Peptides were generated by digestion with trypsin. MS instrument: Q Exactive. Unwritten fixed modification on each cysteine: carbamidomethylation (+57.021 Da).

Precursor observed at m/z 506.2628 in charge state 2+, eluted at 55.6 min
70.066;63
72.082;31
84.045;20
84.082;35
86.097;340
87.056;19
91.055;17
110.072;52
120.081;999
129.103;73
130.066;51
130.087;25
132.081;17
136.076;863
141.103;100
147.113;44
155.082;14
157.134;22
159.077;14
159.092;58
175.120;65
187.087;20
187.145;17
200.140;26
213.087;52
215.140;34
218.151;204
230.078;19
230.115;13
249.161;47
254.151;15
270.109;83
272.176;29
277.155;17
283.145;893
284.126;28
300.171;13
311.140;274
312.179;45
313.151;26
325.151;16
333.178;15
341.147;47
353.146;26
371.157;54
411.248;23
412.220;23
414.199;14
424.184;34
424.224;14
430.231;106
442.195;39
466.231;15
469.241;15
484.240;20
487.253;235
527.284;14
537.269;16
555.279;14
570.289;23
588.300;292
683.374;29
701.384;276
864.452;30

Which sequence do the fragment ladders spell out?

The precursor ion at m/z 506.2628 carries charge 2+, so its neutral mass is 1010.511 Da.

The y-ion series, read from the C-terminus, with a start of 19.018 (water plus a proton):
y1 147.113: +128.095 = K
y2 218.151: +71.038 = A
y3 333.178: +115.027 = D
y4 430.231: +97.053 = P
y5 487.253: +57.022 = G
y6 588.300: +101.047 = T
y7 701.384: +113.084 = L/I
y8 864.452: +163.068 = Y
From the end of the y ladder to the whole peptide (MH+): 147.07 = F

Series: b; read from: N-terminus; start: a proton (1.007):
b2 311.140: +310.133 = possibly F + Y (order not shown)
b3 424.224: +113.084 = L/I

The matched peptide reads FYLTGPDAK and has a calculated mass of 1010.507 Da. The masses do not tell L from I, so that choice is not read from the ladders.

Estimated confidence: 0.99
Marked peaks:
70.066 imm(P)
84.082 imm(K-NH3)
86.097 imm(L/I)
120.081 imm(F)
129.103 y1-H2O
130.087 y1-NH3
136.076 imm(Y)
147.113 y1
155.082 internal-GP
159.077 internal-TG
187.145 internal-LT-CO
200.140 y2-H2O
213.087 internal-PD
215.140 internal-LT
218.151 y2
249.161 internal-YL-CO
270.109 internal-GPD
277.155 internal-YL
283.145 a2
284.126 internal-PDA
311.140 b2
333.178 y3
341.147 internal-GPDA
371.157 internal-TGPD
412.220 y4-H2O
424.224 b3
430.231 y4
469.241 y5-H2O
487.253 y5
570.289 y6-H2O
588.300 y6
683.374 y7-H2O
701.384 y7
864.452 y8